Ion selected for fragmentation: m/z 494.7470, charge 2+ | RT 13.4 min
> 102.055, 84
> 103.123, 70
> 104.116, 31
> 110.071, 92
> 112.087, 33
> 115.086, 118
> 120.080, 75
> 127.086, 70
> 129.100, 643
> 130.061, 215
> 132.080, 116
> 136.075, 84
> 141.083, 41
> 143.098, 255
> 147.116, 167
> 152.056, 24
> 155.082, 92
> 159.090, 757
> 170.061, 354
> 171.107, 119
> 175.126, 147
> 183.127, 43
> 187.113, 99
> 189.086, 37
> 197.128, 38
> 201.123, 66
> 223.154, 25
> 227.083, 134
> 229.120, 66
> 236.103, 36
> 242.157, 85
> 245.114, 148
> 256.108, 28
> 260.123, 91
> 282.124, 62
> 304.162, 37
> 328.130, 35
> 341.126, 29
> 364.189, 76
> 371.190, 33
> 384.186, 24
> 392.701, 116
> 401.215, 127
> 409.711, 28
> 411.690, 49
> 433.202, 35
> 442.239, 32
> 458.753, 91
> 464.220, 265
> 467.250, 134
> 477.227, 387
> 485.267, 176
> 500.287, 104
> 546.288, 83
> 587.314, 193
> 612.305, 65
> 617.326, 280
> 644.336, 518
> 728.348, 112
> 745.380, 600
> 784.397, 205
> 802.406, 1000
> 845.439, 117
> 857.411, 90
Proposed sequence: WGTGSVRPE (firm)
Formula: C43H65N13O14; Calculated monoisotopic mass: 987.4774 Da; Share of listed intensity explained: 43%; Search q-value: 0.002; Source protein: 3-isopropylmalate dehydrogenase (LEU2, P04173); Organism: Saccharomyces cerevisiae; Measured neutral mass: 987.479 Da; Order taken from the database: P8-E9
Fragment ions: 245.11 y2; 401.22 y3; 500.29 y4; 587.31 y5; 644.34 y6; 745.38 y7; 802.41 y8; 384.19 y3-NH3; 728.35 y7-NH3; 364.19 y7-H2O 2+; 784.40 y8-H2O; 392.70 y8-H2O 2+; 102.06 immonium E; 112.09 immonium R-NH3; 159.09 immonium W

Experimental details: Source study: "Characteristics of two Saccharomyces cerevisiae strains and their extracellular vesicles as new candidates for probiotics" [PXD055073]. The sample originates from Saccharomyces cerevisiae. Conditions of this sample: material: extracellular vesicles. The sample was digested using trypsin. The experiment used Q Exactive as its mass spectrometer.